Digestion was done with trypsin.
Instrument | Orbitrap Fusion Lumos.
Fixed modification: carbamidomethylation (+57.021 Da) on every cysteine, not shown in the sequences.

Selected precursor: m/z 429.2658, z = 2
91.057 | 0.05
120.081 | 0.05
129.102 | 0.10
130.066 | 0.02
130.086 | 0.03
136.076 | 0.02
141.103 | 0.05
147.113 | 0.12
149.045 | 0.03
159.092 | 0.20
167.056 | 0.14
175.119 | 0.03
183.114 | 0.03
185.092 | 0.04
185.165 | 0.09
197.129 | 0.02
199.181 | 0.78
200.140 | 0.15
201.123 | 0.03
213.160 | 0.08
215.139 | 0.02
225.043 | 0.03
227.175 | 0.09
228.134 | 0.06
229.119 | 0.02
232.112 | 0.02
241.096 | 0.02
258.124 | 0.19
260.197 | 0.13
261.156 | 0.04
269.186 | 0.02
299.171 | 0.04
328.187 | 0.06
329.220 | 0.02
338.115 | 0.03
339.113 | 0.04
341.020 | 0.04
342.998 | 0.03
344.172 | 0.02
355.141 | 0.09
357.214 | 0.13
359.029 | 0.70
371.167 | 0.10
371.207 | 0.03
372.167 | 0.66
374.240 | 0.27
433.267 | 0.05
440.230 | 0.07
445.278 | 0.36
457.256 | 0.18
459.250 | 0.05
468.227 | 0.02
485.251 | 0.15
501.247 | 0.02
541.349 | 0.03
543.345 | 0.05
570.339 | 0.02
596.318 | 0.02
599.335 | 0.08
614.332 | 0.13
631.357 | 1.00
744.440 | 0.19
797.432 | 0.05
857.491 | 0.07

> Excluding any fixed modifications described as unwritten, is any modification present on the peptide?
No, none to report.

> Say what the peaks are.
147.11 y1 +K
260.20 y2 +I
374.24 y3 +N
445.28 y4 +A
631.36 y5 +W
744.44 y6 +I
227.18 b2 +II
129.10 y1-H2O
130.09 y1-NH3
357.21 y3-NH3
614.33 y5-NH3
199.18 a2
200.14 internal-NI-CO
228.13 internal-NI
258.12 internal-WA
299.17 internal-ANI
371.21 internal-IWA
372.17 internal-WAN
485.25 internal-IWAN
159.09 immonium W

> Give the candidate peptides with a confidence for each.
IIWANIK - secure, 99%

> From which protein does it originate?
Isopropylmalate dehydrogenase-like domain-containing protein (g.42094, A0A1B6GCU6, Cuerna arida), residues 57 to 63.

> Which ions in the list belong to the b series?
b2.

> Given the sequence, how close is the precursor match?
The theoretical m/z is 429.2658, which gives an error of 0.0 ppm.

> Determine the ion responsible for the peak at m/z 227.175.
The ion observed at m/z 227.175 is b2. It represents the first 2 residues (II), charge 1+.